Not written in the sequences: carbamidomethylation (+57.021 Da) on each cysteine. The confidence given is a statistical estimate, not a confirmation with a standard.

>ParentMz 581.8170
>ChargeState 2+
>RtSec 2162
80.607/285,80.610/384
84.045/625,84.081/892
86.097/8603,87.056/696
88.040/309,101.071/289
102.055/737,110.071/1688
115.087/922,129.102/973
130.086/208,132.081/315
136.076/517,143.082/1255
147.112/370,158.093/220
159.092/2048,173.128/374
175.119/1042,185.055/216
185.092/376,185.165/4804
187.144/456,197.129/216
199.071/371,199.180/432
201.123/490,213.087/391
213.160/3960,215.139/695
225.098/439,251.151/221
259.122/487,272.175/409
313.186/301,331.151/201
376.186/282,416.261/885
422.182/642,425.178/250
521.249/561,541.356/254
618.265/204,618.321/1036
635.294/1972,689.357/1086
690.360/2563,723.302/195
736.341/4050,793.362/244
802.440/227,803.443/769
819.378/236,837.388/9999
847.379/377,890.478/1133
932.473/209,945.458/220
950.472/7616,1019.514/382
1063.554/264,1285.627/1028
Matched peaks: 86.10 = imm L/I; 87.06 = imm N; 158.09 = y1-NH3; 175.12 = y1; 185.17 = a2; 187.14 = internal-IT-CO; 197.13 = internal-IT-H2O; 213.16 = b2; 215.14 = internal-IT; 422.18 = y3; 521.25 = y4; 618.27 = y5-NH3; 635.29 = y5; 736.34 = y6; 819.38 = y7-H2O; 837.39 = y7; 950.47 = y8; 1063.55 = y9
Possible sequences: {"VLITTNVCSR": 0.99}
Bond coverage: 8 of 9 | From protein: RNA helicase (A0A5K4FB34) | Taxon: Schistosoma mansoni | Observed mass: 1161.619 Da
Probably co-isolated: AAESLASDLQR, charge 2, m/z 580.80; its peaks: 143.08 = b2; 416.26 = y3; 618.32 = y5; 689.36 = y6; 802.44 = y7

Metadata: The sample was sourced from Schistosoma mansoni. Recorded for this sample: material: esophageal fragment; time: adult, 45 days after mouse infection. Proteins were digested with trypsin.